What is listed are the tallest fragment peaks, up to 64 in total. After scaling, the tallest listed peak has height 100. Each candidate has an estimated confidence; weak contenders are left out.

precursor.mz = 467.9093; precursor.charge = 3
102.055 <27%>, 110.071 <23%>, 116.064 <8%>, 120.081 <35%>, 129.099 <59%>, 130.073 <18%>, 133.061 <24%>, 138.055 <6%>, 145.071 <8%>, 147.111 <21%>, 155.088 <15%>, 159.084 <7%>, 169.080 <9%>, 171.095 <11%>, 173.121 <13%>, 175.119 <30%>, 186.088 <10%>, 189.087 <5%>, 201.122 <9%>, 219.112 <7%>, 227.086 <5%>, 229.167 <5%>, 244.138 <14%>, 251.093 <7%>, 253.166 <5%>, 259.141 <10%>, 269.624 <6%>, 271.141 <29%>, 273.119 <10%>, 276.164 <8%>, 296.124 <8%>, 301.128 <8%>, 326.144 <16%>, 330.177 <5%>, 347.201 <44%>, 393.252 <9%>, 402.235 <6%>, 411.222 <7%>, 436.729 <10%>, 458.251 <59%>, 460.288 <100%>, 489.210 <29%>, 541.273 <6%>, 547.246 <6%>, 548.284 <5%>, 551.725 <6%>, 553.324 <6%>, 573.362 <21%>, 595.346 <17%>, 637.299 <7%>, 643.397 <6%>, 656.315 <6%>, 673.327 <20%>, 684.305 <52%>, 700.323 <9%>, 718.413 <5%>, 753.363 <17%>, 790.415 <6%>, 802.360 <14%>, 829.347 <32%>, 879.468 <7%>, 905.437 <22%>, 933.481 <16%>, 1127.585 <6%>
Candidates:
1. STHYPNEIIATR	99%
Modified residues: none | Elemental formula: C61H96N18O20 | Mass error: +0.9 ppm | Bond coverage: 8 of 11 | Neutral mass: 1400.706 Da
Marked peaks:
ion	m/z
y1	175.119
y2	276.164
y3	347.201
y4	460.288
b2	189.087
b3	326.144
b4	489.210
b7	829.347
y2-NH3	259.141
y2-NH3^2	130.073
y3-NH3	330.177
imm E	102.055
imm H	110.071

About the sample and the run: Enzyme: trypsin.